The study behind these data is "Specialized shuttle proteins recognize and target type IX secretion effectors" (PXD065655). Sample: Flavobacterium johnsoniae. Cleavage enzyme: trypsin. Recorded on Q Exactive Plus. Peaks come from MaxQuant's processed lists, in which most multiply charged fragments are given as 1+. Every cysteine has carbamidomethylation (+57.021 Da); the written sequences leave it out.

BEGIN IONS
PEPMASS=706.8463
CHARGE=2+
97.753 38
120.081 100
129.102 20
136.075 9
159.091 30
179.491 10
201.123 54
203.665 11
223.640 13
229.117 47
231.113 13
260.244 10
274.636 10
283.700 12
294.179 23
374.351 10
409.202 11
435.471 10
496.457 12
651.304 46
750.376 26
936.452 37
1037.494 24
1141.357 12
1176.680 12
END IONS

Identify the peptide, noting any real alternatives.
{"DLFTWVNGADFK": 0.99}

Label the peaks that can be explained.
[(120.081, "Imm-F"), (129.102, "y1-H2O"), (159.091, "Imm-W"), (201.123, "a2"), (229.117, "b2"), (294.179, "y2"), (409.202, "y3"), (651.304, "y6"), (750.376, "y7"), (936.452, "y8"), (1037.494, "y9")]

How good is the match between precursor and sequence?
Referenced to the computed m/z of 706.8459, the error is +0.6 ppm.